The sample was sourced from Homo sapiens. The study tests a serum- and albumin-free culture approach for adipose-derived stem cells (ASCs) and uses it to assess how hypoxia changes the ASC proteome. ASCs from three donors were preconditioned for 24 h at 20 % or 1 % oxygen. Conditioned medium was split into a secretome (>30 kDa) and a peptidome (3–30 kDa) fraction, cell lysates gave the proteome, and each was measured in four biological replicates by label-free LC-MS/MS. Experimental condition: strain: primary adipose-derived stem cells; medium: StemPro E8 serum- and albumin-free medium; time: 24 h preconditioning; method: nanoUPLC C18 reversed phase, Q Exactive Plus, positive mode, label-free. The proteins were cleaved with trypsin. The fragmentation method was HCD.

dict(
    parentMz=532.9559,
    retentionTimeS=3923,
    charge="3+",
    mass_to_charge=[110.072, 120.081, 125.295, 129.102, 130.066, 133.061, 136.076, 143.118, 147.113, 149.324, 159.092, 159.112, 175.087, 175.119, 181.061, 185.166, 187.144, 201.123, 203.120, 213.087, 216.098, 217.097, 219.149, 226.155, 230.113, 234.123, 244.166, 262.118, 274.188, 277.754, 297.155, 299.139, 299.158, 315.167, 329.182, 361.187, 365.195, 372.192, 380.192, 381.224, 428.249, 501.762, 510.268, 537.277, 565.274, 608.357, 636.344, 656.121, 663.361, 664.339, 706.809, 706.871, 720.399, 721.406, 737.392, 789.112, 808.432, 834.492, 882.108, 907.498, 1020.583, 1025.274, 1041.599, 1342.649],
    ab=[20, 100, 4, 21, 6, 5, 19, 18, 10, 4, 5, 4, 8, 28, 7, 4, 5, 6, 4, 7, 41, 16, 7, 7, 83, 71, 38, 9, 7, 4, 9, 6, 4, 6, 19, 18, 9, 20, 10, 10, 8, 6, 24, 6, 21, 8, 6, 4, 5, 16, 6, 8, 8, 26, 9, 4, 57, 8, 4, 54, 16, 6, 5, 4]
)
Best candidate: NFVSQIVAENLHPK picked at isotope +1
ID confidence: very likely
Competing matches: none close
PTMs: none
Elemental formula: C72H114N20O21
Matched intensity: 54%
Cleavages seen: 10 of 13
Organism: Homo sapiens
Fragment matches: 110.07 is H immonium, 120.08 is F immonium, 129.10 is y1-H2O, 147.11 is y1, 216.10 is internal-SQ, 226.16 is y2-H2O, 234.12 is a2, 244.17 is y2, 262.12 is b2, 297.16 is internal-VSQ-H2O, 315.17 is internal-VSQ, 329.18 is internal-SQI, 361.19 is b3, 365.20 is internal-NLH, 381.22 is y3, 428.25 is internal-VSQI, 608.36 is y5, 737.39 is y6, 808.43 is y7, 907.50 is y8, 1020.58 is y9